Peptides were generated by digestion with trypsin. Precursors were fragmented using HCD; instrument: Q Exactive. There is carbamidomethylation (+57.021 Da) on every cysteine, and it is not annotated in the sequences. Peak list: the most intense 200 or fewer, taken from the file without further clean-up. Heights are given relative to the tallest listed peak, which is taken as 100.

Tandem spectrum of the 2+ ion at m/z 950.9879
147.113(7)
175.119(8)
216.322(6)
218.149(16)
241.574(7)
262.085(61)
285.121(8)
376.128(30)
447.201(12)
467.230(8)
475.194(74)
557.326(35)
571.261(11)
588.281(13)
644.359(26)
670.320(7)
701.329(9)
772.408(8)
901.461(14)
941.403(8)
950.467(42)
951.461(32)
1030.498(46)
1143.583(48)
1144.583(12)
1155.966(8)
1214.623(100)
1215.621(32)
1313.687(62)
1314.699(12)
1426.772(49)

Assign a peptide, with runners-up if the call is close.
1) TCNVLVALEEQSPEIAK (secure, 99%)

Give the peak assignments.
147.11 y1
218.15 y2
557.33 y5
644.36 y6
772.41 y7
901.46 y8
1030.50 y9
1143.58 y10
1214.62 y11
1313.69 y12
1426.77 y13
262.09 b2
376.13 b3
475.19 b4
588.28 b5
670.32 b6-NH3
447.20 a4
1144.58 y10 13C
1215.62 y11 13C
1314.70 y12 13C

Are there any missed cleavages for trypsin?
No, none.

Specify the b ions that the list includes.
b2, b3, b4 and b5.